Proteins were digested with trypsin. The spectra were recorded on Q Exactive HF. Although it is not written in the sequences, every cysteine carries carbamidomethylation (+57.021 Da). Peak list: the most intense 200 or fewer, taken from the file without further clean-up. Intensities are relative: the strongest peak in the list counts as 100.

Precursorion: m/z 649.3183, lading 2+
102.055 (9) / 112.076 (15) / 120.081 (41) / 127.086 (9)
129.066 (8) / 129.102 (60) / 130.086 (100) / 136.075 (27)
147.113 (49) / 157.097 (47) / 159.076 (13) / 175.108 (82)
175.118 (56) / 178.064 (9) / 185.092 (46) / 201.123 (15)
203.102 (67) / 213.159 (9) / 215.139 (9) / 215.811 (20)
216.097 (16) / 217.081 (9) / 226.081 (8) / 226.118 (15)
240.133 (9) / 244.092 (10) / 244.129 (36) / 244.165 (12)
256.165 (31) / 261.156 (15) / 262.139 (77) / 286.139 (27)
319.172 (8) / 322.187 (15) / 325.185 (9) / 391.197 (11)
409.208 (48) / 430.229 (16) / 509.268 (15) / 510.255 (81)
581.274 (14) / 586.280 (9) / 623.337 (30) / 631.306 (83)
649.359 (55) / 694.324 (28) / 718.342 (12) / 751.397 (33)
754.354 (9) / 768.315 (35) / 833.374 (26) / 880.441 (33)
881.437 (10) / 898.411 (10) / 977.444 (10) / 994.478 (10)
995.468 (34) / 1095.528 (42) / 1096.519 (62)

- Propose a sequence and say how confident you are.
  1) TTTNEQITFN(+0.98)K - 0.95

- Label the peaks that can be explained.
  Imm-E at 102.055 | Imm-F at 120.081 | y1-H2O at 129.102 | y1-NH3 at 130.086 | y1 at 147.113 | a2 at 175.108 | b2-H2O at 185.092 | b2 at 203.102 | internal IT at 215.139 | internal TN at 216.097 | internal NE-H2O at 226.081 | internal NE at 244.092 | y2-H2O at 244.129 | y2 at 262.139 | b3-H2O at 286.139 | y3-H2O at 391.197 | y3 at 409.208 | y4 at 510.255 | y5 at 623.337 | y6 at 751.397 | y7 at 880.441 | y7 isotope at 881.437 | y8 at 994.478 | y9 at 1095.528

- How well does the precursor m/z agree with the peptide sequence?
  The theoretical m/z is 649.3172, which gives an error of +1.8 ppm.

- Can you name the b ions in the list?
  b2.

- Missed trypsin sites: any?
  None were missed.